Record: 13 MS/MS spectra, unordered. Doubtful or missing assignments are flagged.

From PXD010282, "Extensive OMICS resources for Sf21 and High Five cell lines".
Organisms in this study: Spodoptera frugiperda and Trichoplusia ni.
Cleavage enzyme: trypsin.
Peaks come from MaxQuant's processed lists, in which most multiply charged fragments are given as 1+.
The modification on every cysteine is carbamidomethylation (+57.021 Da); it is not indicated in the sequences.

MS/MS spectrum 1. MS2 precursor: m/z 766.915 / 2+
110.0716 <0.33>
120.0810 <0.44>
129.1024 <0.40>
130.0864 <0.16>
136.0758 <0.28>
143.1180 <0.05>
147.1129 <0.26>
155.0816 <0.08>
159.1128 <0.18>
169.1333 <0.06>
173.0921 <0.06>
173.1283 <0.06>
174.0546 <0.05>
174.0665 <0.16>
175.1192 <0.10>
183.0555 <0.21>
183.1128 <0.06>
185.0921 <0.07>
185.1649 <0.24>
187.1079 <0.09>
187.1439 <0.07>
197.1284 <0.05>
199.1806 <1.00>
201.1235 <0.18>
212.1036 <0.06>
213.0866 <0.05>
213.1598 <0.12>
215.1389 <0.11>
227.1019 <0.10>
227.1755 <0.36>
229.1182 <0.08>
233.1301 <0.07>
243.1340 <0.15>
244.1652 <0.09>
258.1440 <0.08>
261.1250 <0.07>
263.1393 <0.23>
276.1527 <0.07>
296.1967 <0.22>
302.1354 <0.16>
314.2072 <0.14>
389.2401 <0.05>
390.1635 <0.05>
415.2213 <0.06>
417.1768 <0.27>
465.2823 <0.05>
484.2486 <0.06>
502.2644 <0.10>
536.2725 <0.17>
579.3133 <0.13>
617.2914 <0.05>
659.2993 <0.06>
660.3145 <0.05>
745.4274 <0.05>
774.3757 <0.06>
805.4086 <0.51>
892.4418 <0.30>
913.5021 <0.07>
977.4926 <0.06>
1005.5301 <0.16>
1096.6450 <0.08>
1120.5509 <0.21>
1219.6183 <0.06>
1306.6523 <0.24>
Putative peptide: none found
Observed mass: 1531.815 Da

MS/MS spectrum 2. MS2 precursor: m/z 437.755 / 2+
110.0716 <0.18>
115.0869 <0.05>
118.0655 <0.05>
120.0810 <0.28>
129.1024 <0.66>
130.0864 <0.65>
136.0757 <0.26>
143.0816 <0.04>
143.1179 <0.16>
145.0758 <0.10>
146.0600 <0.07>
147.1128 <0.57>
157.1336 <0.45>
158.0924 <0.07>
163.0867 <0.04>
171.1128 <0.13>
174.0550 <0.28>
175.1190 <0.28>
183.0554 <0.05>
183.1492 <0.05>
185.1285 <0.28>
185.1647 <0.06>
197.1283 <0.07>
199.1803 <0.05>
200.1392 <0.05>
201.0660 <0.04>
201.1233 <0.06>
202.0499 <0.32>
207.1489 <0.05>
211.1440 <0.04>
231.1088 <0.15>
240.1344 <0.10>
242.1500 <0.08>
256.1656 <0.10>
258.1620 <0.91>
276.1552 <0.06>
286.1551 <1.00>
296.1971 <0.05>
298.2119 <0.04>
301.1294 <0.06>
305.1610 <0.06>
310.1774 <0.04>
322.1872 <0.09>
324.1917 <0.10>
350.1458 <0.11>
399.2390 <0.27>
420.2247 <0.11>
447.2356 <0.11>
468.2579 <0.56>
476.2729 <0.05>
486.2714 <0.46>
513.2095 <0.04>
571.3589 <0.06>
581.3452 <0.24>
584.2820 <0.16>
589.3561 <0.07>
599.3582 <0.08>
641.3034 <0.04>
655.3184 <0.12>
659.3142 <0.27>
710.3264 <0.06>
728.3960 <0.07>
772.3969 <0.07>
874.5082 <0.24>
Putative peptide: ERISLEK (50%) / RLESLEK (5%) / VWLISEK (5%)
The fragments do not clearly separate these candidates.
Observed mass: 873.495 Da
Fragment assignments under the best match: 147.1128 y1; 276.1552 y2; 476.2729 y4; 589.3561 y5; 286.1551 b2; 399.2390 b3; 486.2714 b4; 599.3582 b5; 728.3960 b6; 129.1024 y1-H2O; 130.0864 y1-NH3; 468.2579 b4-H2O; 581.3452 b5-H2O; 571.3589 a5; 874.5082 precursor

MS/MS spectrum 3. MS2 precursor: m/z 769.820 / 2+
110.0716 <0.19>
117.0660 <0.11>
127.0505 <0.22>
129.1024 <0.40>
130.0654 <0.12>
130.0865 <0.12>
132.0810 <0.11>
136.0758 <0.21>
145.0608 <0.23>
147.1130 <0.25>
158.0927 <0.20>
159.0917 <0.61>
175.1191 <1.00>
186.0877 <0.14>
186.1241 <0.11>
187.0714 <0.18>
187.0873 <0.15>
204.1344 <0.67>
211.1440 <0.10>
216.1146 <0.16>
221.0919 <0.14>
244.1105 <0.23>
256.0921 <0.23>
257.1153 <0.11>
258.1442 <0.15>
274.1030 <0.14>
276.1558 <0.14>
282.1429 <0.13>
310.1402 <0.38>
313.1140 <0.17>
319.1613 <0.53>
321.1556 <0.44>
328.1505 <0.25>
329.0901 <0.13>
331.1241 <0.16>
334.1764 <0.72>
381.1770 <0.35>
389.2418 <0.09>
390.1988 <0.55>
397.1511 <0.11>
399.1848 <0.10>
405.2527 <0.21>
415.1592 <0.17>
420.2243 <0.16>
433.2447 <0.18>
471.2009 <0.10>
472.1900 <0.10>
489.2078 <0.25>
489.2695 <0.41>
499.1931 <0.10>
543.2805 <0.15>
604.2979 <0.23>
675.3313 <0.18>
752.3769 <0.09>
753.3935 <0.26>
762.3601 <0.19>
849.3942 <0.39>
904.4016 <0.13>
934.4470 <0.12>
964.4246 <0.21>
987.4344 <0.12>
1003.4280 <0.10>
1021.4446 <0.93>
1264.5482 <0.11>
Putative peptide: not identified
Observed mass: 1537.625 Da

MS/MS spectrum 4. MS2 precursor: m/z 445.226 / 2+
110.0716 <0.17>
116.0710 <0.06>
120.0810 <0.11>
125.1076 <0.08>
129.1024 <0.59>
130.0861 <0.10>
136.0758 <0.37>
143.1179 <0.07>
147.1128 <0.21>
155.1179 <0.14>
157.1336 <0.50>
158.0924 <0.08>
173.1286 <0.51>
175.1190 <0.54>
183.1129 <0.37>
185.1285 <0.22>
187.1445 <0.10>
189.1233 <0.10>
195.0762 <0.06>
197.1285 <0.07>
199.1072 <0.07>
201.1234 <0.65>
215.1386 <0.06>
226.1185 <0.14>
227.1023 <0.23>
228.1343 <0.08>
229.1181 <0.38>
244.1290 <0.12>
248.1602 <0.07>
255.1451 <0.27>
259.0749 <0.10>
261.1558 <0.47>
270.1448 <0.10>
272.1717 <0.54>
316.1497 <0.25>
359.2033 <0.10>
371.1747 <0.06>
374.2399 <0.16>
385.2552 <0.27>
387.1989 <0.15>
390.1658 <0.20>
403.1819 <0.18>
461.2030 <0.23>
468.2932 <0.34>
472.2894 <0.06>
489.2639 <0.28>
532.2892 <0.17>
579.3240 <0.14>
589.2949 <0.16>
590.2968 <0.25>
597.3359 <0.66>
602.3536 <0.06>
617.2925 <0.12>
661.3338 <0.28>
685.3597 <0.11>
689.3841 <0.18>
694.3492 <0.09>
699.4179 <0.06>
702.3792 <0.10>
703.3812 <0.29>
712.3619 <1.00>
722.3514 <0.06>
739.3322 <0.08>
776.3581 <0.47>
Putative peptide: LDEM[+15.9949]LPR (98%)
Modified residues: oxidation on M4
Elemental formula: C37H64N10O13S
Cleavages seen: 6 of 6
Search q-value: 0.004
Observed mass: 888.437 Da
Fragment assignments: 175.1190 y1; 272.1717 y2; 385.2552 y3; 532.2892 y4; 661.3338 y5; 776.3581 y6; 229.1181 b2; 158.0924 y1-NH3; 255.1451 y2-NH3; 468.2932 y4-CH4SO; 597.3359 y5-CH4SO; 712.3619 y6-CH4SO; 201.1234 a2; 390.1658 internal EM[+15.9949]L

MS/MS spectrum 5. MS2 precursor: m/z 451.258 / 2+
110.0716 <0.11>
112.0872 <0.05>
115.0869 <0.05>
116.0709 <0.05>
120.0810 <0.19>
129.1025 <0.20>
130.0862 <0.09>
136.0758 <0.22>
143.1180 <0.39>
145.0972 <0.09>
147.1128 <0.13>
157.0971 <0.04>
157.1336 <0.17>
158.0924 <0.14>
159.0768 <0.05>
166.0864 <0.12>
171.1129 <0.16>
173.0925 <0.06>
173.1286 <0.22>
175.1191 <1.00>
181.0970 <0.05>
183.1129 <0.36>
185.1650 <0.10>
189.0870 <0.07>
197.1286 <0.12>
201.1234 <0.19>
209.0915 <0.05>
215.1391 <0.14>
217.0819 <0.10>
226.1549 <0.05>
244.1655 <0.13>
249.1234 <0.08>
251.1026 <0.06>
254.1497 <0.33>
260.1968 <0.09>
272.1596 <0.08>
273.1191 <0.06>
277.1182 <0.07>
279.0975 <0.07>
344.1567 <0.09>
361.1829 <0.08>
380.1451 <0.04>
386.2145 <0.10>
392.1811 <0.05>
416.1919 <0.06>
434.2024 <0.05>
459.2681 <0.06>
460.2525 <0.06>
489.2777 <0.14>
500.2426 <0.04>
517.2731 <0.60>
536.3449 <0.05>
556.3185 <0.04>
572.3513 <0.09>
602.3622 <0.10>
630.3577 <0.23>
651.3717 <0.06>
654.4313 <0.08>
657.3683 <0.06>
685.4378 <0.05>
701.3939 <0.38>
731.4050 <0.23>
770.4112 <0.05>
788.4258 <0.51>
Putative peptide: ISAIGVADR (99%)
Modified residues: none
Elemental formula: C38H68N12O13
Cleavages seen: 7 of 8
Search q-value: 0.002
Observed mass: 900.501 Da
Fragment assignments: 175.1191 y1; 361.1829 y3; 460.2525 y4; 517.2731 y5; 630.3577 y6; 701.3939 y7; 788.4258 y8; 201.1234 b2; 272.1596 b3; 158.0924 y1-NH3; 273.1191 y2-NH3; 344.1567 y3-NH3; 500.2426 y5-NH3; 770.4112 y8-H2O; 183.1129 b2-H2O; 254.1497 b3-H2O; 173.1286 a2; 244.1655 a3; 129.1025 internal GV-CO; 143.1180 internal IG-CO; 157.0971 internal GV; 159.0768 internal SA; 171.1129 internal IG; 112.0872 imm(R-NH3)

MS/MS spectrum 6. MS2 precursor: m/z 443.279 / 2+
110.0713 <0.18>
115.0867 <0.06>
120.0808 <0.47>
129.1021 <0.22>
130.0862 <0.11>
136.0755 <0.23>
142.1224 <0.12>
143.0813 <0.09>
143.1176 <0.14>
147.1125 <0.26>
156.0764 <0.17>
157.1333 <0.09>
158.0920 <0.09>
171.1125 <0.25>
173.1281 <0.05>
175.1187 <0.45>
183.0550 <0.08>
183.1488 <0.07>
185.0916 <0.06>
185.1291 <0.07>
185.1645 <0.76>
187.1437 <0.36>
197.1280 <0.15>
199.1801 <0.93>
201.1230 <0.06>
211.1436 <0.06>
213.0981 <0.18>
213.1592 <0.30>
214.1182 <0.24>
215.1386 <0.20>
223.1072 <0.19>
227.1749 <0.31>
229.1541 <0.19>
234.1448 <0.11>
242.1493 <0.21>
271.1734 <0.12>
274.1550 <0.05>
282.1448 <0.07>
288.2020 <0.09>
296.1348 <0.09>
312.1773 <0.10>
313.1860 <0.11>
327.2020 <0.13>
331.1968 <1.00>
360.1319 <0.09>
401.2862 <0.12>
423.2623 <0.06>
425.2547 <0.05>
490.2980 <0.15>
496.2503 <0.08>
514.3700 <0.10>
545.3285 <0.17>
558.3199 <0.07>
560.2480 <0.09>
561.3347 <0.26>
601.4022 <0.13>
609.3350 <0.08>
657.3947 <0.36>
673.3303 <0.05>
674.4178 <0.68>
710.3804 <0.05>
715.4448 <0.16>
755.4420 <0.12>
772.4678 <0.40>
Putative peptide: LGNSLLLR (99%)
Modified residues: none
Elemental formula: C39H72N12O11
Cleavages seen: 7 of 7
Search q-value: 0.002
Observed mass: 884.543 Da
Fragment assignments: 175.1187 y1; 288.2020 y2; 401.2862 y3; 514.3700 y4; 601.4022 y5; 715.4448 y6; 772.4678 y7; 171.1125 b2; 158.0920 y1-NH3; 271.1734 y2-NH3; 755.4420 y7-NH3; 143.1176 a2

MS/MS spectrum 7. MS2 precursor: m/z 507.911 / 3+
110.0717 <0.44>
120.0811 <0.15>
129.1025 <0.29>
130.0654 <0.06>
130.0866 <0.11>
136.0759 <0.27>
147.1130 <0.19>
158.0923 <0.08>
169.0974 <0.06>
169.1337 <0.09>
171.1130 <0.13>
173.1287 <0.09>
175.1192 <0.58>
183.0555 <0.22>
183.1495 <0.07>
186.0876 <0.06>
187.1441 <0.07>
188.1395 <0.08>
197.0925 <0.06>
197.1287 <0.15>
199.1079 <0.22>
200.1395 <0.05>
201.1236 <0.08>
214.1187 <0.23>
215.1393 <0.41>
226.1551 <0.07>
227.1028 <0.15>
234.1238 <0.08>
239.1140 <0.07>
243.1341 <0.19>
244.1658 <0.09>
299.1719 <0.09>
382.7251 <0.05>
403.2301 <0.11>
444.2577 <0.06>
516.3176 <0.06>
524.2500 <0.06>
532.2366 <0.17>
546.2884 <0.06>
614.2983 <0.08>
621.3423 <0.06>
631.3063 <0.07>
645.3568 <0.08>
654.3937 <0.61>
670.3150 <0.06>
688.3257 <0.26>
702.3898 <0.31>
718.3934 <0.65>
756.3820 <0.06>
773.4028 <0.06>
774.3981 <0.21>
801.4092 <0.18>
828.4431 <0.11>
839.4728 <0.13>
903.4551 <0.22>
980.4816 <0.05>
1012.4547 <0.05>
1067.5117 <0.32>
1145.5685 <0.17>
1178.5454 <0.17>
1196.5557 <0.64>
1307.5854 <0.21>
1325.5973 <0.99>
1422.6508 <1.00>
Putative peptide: VPEESYDREIER (99%)
Modified residues: none
Elemental formula: C64H100N18O25
Cleavages seen: 8 of 11
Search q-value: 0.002
Observed mass: 1520.711 Da
Fragment assignments: 175.1192 y1; 546.2884 y4; 702.3898 y5; 980.4816 y7; 1067.5117 y8; 1196.5557 y9; 1325.5973 y10; 1422.6508 y11; 197.1287 b2; 158.0923 y1-NH3; 1178.5454 y9-H2O; 1307.5854 y10-H2O; 169.1337 a2; 136.0759 imm(Y)

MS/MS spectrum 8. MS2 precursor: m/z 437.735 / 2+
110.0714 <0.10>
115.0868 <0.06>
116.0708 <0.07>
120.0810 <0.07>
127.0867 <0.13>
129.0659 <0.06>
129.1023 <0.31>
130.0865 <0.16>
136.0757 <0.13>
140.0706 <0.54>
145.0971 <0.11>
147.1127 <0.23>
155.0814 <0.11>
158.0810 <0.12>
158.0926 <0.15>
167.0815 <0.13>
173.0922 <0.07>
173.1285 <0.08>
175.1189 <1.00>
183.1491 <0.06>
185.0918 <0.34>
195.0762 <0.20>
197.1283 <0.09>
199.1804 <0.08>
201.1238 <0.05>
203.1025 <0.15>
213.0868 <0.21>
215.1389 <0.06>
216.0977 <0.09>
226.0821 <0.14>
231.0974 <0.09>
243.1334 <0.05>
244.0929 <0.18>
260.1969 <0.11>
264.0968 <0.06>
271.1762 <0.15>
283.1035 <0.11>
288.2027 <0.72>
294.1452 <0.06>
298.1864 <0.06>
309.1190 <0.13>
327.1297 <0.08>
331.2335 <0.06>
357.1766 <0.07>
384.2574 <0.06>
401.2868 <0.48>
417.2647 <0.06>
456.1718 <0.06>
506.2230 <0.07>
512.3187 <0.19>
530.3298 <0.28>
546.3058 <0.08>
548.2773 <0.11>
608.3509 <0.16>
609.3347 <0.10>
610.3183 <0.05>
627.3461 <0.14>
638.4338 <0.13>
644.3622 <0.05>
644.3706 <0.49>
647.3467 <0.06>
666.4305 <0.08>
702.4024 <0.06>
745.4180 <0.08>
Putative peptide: ETNELLR (95%)
Modified residues: none
Elemental formula: C36H63N11O14
Cleavages seen: 6 of 6
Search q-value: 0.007
Observed mass: 873.455 Da
Fragment assignments: 175.1189 y1; 288.2027 y2; 401.2868 y3; 530.3298 y4; 644.3706 y5; 745.4180 y6; 231.0974 b2; 158.0926 y1-NH3; 271.1762 y2-NH3; 384.2574 y3-NH3; 512.3187 y4-H2O; 627.3461 y5-NH3; 213.0868 b2-H2O; 327.1297 b3-H2O; 456.1718 b4-H2O; 203.1025 a2; 215.1389 internal EL-CO; 216.0977 internal TN; 226.0821 internal NE-H2O; 243.1334 internal EL; 244.0929 internal NE; 357.1766 internal NEL

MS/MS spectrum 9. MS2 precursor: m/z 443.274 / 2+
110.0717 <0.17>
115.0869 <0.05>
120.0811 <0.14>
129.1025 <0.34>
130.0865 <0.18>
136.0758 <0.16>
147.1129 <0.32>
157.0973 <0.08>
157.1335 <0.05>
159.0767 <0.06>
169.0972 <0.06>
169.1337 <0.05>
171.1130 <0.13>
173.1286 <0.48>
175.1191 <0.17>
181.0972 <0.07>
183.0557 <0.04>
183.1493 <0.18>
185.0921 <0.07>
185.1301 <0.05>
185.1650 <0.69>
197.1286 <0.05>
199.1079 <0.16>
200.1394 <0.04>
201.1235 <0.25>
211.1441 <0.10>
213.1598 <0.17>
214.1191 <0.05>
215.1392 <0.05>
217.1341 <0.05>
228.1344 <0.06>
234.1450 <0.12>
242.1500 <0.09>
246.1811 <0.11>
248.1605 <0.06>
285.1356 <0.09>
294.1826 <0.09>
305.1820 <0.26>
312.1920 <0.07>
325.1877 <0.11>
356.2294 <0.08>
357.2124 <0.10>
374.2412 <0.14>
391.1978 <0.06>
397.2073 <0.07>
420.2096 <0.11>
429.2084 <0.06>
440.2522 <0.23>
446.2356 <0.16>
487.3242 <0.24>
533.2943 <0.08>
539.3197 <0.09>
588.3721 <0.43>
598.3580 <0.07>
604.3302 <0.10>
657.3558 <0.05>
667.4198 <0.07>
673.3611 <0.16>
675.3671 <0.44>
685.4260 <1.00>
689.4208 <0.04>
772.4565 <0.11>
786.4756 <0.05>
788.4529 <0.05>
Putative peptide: ISPTIQVK (99%)
Modified residues: none
Elemental formula: C40H72N10O12
Cleavages seen: 7 of 7
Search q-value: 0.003
Observed mass: 884.533 Da
Fragment assignments: 147.1129 y1; 246.1811 y2; 374.2412 y3; 487.3242 y4; 588.3721 y5; 685.4260 y6; 772.4565 y7; 201.1235 b2; 129.1025 y1-H2O; 130.0865 y1-NH3; 356.2294 y3-H2O; 357.2124 y3-NH3; 667.4198 y6-H2O; 173.1286 a2; 294.1826 internal PTI-H2O; 312.1920 internal PTI; 440.2522 internal PTIQ; 539.3197 internal PTIQV

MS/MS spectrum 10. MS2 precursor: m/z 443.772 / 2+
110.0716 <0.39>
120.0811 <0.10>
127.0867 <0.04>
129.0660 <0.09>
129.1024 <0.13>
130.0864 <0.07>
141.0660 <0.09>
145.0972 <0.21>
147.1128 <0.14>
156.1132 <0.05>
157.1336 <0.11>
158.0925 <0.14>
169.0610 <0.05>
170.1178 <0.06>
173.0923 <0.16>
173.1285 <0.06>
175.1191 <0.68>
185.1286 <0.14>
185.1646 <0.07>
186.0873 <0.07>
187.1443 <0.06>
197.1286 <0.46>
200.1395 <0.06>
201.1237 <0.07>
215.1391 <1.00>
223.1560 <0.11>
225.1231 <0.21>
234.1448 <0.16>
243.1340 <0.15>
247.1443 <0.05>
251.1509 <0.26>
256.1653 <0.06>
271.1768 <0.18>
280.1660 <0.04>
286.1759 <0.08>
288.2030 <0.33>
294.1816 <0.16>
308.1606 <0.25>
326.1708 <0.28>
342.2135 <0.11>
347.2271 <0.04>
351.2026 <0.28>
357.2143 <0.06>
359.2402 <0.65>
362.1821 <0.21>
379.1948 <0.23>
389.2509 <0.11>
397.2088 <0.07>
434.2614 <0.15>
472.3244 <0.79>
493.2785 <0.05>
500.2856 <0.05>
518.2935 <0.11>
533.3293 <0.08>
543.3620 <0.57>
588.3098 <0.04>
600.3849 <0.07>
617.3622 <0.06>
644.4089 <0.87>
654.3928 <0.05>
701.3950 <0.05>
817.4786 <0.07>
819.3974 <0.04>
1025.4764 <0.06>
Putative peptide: ELTALALR (99%)
Modified residues: none
Elemental formula: C39H71N11O12
Cleavages seen: 6 of 7
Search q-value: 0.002
Observed mass: 885.529 Da
Fragment assignments: 175.1191 y1; 288.2030 y2; 359.2402 y3; 472.3244 y4; 543.3620 y5; 644.4089 y6; 243.1340 b2; 158.0925 y1-NH3; 271.1768 y2-NH3; 342.2135 y3-NH3; 225.1231 b2-H2O; 326.1708 b3-H2O; 397.2088 b4-H2O; 215.1391 a2; 145.0972 internal TA-CO; 157.1336 internal AL-CO; 173.0923 internal TA; 185.1286 internal AL; 256.1653 internal ALA; 286.1759 internal LTA; 357.2143 internal TALA

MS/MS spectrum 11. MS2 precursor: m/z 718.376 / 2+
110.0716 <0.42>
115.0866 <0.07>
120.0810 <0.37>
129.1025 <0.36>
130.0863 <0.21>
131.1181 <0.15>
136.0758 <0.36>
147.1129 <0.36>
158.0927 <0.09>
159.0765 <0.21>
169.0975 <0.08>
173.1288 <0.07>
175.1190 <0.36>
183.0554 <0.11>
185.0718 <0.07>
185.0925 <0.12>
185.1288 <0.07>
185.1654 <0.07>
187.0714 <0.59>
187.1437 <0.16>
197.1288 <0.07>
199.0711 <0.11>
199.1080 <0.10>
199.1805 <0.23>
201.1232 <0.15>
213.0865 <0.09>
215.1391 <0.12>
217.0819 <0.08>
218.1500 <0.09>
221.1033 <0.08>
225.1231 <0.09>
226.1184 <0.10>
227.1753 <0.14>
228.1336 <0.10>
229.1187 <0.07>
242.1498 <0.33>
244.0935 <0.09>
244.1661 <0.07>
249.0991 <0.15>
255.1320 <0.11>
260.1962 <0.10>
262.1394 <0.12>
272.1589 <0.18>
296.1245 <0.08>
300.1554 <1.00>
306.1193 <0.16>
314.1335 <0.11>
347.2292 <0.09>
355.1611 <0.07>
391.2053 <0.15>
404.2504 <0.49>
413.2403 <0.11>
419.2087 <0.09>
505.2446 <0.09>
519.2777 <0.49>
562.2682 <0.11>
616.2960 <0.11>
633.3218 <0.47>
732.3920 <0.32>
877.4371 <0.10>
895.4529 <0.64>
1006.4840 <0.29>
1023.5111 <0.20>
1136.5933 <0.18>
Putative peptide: ADIIM[+15.9949]NSTQSVLK (70%)
Observed mass: 1434.737 Da
Fragment assignments: 147.1129 y1; 260.1962 y2; 1023.5111 y9; 1136.5933 y10; 187.0714 b2; 300.1554 b3; 413.2403 b4; 129.1025 y1-H2O; 130.0863 y1-NH3; 1006.4840 y9-NH3; 159.0765 a2; 272.1589 a3

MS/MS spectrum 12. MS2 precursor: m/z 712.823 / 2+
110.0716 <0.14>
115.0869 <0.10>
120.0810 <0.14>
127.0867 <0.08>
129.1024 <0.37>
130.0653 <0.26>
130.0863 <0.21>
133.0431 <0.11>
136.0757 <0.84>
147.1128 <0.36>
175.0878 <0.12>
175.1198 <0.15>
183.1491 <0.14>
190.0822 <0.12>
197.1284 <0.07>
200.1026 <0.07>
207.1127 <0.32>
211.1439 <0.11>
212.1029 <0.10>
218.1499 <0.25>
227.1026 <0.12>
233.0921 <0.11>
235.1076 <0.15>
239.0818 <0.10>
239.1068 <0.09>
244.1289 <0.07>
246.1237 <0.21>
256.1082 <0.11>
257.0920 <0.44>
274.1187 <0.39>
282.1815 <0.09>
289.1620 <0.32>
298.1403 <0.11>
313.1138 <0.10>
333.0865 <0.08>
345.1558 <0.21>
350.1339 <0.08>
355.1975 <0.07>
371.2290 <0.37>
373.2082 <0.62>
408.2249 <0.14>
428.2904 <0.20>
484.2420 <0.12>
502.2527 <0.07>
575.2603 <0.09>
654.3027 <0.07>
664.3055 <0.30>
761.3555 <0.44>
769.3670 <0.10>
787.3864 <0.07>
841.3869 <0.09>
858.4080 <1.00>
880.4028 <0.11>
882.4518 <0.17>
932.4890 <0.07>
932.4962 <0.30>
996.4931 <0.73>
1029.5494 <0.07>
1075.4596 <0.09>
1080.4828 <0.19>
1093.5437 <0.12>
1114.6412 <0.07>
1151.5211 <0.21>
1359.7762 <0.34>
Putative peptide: SWAAEVQM[+15.9949]EETK (55%)
Observed mass: 1423.631 Da
Fragment assignments: 147.1128 y1; 880.4028 y7; 1080.4828 y9; 1151.5211 y10; 274.1187 b2; 345.1558 b3; 129.1024 y1-H2O; 130.0863 y1-NH3; 256.1082 b2-H2O; 246.1237 a2

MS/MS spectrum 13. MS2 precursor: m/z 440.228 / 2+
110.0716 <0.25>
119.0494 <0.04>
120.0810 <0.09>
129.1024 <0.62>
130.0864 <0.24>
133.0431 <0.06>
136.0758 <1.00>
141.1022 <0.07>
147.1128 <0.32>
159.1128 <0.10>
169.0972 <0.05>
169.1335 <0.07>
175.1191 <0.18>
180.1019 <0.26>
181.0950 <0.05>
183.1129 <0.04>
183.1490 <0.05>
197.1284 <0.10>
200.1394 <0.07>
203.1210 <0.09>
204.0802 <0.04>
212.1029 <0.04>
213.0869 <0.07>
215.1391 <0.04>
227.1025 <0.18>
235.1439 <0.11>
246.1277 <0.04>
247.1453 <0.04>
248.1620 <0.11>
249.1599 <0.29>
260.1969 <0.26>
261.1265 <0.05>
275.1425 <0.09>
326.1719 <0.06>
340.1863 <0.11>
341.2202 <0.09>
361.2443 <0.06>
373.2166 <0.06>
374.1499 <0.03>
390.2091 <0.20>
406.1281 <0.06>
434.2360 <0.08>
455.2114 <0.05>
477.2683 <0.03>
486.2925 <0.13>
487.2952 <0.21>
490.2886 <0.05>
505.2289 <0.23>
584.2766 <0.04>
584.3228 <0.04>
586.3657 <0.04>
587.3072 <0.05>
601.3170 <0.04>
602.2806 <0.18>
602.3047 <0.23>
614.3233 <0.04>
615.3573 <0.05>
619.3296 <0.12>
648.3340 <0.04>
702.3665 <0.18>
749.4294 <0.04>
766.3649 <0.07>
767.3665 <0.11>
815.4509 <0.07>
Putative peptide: LM[+15.9949]EELTK (98%)
Modified residues: oxidation on M2
Elemental formula: C37H66N8O14S
Cleavages seen: 6 of 6
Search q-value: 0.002
Observed mass: 878.441 Da
Fragment assignments: 147.1128 y1; 248.1620 y2; 361.2443 y3; 490.2886 y4; 619.3296 y5; 766.3649 y6; 261.1265 b2; 129.1024 y1-H2O; 130.0864 y1-NH3; 601.3170 y5-H2O; 602.3047 y5-NH3; 702.3665 y6-CH4SO; 197.1284 b2-CH4SO; 326.1719 b3-CH4SO; 455.2114 b4-CH4SO